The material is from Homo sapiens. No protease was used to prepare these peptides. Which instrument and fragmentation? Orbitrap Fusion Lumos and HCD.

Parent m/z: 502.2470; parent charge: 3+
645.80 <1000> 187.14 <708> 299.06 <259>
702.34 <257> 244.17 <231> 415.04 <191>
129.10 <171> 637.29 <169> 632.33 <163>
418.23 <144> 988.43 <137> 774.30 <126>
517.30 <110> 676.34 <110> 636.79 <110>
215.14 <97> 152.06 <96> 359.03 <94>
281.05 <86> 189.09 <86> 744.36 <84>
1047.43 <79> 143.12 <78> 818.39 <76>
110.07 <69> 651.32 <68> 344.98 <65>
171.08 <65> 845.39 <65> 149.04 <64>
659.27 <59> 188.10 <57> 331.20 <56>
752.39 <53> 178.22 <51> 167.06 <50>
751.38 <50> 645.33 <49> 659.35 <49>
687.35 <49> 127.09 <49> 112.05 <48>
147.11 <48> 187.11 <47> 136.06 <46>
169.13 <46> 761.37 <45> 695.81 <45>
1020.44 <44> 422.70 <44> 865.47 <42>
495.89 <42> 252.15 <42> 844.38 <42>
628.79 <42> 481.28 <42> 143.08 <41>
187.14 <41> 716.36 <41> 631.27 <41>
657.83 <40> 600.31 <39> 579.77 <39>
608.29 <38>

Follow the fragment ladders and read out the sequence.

The precursor, m/z 502.2470 with charge state 3+, has neutral mass 1503.719 Da.

y series, reading in from the C-terminus, initial value water plus a proton (19.018):
y1 147.11: +128.09 = K
y2 244.17: +97.06 = P
y3 331.20: +87.03 = S
y4 418.23: +87.03 = S
y5 517.30: +99.07 = V
y6 632.33: +115.03 = D
y7 761.37: +129.04 = E
y8 818.39: +57.02 = G
Final y -> MH+: 686.34 = an unread stretch

Reading from the N-terminal end, the b series starts at a proton (1.007):
b2 215.14: +214.13 = possibly L/I + T (order not shown)
b ion 600.31: +385.17 = an unread stretch
b ion 687.35: +87.04 = S
b ion 744.36: +57.01 = G
b ion 988.43: +244.07 = possibly D + E, or M(+15.99) + P (order not shown)

Result: [214.13][385.17]SGEDVSSPK, incomplete where a mass is shown.

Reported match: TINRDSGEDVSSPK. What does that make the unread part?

TI weighs 214.132, for the gap of 214.13.
NRD weighs 385.171, for the gap of 385.17.
Peptide mass: 1503.717 Da (calculated).

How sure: 0.99
Explained peaks: y1-H2O 129.10, y1 147.11, int(VS) 187.11, a2 187.14, b2 215.14, y2 244.17, y3 331.20, y4 418.23, y5 517.30, y11-H2O++ 579.77, b5 600.31, y6 632.33, y12-H2O++ 636.79, y12-H2O++ 13C 637.29, y12++ 645.80, a6 659.35, b6 687.35, y13++ 702.34, a7 716.36, b7 744.36, y7 761.37, y8 818.39, b9 988.43